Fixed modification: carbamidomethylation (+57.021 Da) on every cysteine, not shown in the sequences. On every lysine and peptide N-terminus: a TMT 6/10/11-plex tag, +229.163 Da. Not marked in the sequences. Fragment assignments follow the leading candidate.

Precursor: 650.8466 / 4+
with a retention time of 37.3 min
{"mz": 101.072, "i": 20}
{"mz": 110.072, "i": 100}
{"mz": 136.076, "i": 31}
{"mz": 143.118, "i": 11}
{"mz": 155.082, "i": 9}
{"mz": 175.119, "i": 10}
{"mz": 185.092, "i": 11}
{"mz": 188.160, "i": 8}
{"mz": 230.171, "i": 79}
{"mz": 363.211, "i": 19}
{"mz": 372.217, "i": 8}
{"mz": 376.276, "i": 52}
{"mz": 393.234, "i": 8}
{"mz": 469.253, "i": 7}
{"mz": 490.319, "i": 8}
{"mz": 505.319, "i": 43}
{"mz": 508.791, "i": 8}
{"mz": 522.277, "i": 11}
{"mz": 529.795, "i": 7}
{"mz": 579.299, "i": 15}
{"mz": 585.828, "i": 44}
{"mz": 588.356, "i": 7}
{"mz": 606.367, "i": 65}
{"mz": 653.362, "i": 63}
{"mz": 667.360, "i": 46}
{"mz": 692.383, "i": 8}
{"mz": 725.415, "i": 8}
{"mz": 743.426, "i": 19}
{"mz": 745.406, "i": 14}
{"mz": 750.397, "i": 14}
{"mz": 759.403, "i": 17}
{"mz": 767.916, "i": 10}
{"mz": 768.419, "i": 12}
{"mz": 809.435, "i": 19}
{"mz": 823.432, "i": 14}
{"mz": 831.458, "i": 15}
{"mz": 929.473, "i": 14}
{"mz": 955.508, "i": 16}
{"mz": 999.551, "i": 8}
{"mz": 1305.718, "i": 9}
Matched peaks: y1 +K 376.28, y2 +E 505.32, y3 +T 606.37, y4 +H 743.43, y4^2 372.22, y6 +PD 955.51, b1 +Y 393.23, b2 +E 522.28, b3 +G 579.30, b4 +I 692.38, b7^2 +RPA 508.79, b9^2 +PG 585.83, b10^2 +Y 667.36, b12^2 +PS 759.40, b13^2 +Q 823.43, b15^2 +PD 929.47, y3-H2O 588.36, y4-H2O 725.42, y4-H2O^2 363.21, y6-H2O^2 469.25, b5-NH3 831.46, b7-NH3 999.55, b12-H2O^2 750.40, int. PG 155.08, int. PS 185.09, imm. Q 101.07, imm. H 110.07, imm. Y 136.08, cleaved tag 230.17
Top candidate: YEGIRPAPGYPSQPDHTEK (firm)
Modifications: only the fixed ones; Formula: C111[13C]8H180N28[15N]2O35; Theoretical neutral mass: 2599.3436 Da; Precursor error: +5.2 ppm; Share of listed intensity explained: 81%; Bond coverage: 13 of 18; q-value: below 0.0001; Source protein: Methionine synthase (Mtr, A6H5Y3); Taxon: Mus musculus; Measured neutral mass: 2599.357 Da

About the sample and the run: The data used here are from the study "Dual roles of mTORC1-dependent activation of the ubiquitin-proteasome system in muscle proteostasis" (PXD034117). This sample is of Mus musculus origin. Protease for the digest: trypsin. What were the spectra measured on? Q Exactive HF.